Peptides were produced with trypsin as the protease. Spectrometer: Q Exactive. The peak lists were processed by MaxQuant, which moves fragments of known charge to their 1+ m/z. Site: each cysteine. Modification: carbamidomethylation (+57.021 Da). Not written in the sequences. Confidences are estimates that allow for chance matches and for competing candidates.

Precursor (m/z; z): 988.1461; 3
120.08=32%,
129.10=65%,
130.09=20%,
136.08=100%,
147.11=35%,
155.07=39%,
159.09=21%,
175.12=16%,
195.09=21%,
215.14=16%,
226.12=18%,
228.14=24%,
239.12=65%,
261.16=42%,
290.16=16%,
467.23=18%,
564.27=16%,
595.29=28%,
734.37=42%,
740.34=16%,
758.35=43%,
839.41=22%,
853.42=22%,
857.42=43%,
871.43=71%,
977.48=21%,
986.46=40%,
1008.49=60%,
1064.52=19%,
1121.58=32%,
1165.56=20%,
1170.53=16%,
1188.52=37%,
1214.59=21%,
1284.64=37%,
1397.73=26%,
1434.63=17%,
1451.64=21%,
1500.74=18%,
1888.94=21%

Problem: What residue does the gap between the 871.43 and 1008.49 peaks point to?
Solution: The spacing comes out at 137.06. That corresponds to histidine (H), residue mass 137.06.

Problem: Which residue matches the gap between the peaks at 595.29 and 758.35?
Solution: The two peaks differ by 163.06; this matches tyrosine (Y), residue mass 163.06.

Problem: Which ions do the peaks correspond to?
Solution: y1 147.11; y2 261.16; y5 564.27; y7 734.37; y8 871.43; y9 1008.49; y10 1121.58; y11 1284.64; y12 1397.73; b2 239.12; b4 467.23; b5 595.29; b6 758.35; b7 857.42; b8 986.46; b10 1188.52; y1-18 129.10; y1-17 130.09; y8-18 853.42; b6-18 740.34; b7-18 839.41; b12-18 1434.63; internal HG 195.09; internal TL 215.14; imm Y 136.08

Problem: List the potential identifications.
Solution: HTLDQYVESDYTLLYLHHGLTSDNK - 0.99

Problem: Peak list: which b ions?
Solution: b2, b4, b5, b6, b7, b8 and b10.

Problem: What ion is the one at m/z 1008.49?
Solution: m/z 1008.49 is due to y9, that is, the last 9 residues (HHGLTSDNK), charge 1+.